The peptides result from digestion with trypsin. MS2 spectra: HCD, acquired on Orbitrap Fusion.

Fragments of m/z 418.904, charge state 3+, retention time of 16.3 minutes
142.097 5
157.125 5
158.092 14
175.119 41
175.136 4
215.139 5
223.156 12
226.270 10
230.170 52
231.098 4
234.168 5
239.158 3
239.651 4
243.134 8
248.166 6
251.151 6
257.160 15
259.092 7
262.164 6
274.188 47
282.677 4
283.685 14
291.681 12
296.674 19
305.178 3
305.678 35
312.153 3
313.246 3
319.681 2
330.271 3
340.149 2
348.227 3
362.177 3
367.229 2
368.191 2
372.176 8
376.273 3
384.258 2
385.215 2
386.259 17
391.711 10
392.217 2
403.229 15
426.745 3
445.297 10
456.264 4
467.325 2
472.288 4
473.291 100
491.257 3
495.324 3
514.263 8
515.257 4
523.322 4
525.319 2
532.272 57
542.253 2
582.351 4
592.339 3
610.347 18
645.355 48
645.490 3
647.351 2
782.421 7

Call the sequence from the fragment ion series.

The precursor's neutral mass is 1253.690 Da, given m/z 418.904 and charge 3+.

Here is the y series, read from the C-terminus and starting from water plus a proton (19.018):
y1 175.119: +156.101 = R
y2 274.188: +99.069 = V
y3 403.229: +129.041 = E
y4 532.272: +129.043 = E
y5 645.355: +113.083 = L/I
y6 782.421: +137.066 = H
Remaining mass between the last y ion and MH+: 472.28 = perhaps D + K(+229.16) (order unknown)

From the N-terminus, the b series, with one proton (1.007) as its origin:
b2 473.291: +472.284 = perhaps D + K(+229.16) (order unknown)
b3 610.347: +137.056 = H

Together the steps give [472.284 Da]HLEEVR, with each open stretch written as its mass. Leu and Ile weigh the same, so both are written L.

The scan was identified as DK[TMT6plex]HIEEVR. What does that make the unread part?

- DK[TMT6plex]: calculated 472.285, observed 472.284
Total: 1253.693 Da calculated, 1253.690 Da from the precursor.

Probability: 99%
Fragment assignments:
y1-NH3: 158.09
y1: 175.12
IE-CO internal: 215.14
HI-CO internal: 223.16
cleaved tag: 230.17
EE-CO internal: 231.10
IE internal: 243.13
HI internal: 251.15
y2-NH3: 257.16
EE internal: 259.09
y2: 274.19
b3-H2O^2+: 296.67
b3^2+: 305.68
IEE internal: 372.18
y3-H2O: 385.22
y6^2+: 391.71
y3: 403.23
b5^2+: 426.75
a2: 445.30
b2-NH3: 456.26
K[TMT6plex]H-CO internal: 467.33
b2: 473.29
K[TMT6plex]H internal: 495.32
y4-H2O: 514.26
y4: 532.27
a3: 582.35
b3-H2O: 592.34
b3: 610.35
y5: 645.36
y6: 782.42